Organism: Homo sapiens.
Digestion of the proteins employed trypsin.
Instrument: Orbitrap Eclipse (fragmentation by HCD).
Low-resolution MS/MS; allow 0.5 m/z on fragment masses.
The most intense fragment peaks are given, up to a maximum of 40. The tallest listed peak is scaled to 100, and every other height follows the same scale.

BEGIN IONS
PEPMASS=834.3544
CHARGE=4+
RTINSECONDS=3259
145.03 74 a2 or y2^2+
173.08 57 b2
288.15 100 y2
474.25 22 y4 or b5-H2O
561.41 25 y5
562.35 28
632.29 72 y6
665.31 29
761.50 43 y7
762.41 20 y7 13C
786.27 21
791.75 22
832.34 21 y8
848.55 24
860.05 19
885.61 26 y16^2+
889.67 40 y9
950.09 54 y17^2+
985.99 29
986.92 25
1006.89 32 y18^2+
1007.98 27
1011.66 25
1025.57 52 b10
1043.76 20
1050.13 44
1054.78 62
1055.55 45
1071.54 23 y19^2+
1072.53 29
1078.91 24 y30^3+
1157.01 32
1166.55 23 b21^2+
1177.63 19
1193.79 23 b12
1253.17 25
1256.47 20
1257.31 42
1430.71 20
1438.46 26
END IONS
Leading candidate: TAMSTPHVAEPAENEQDEQDENGAEASADLR plus a sodium ion in place of a proton (+21.982 Da), site not determined - highly likely, 90%
Measured neutral mass: 3333.388 Da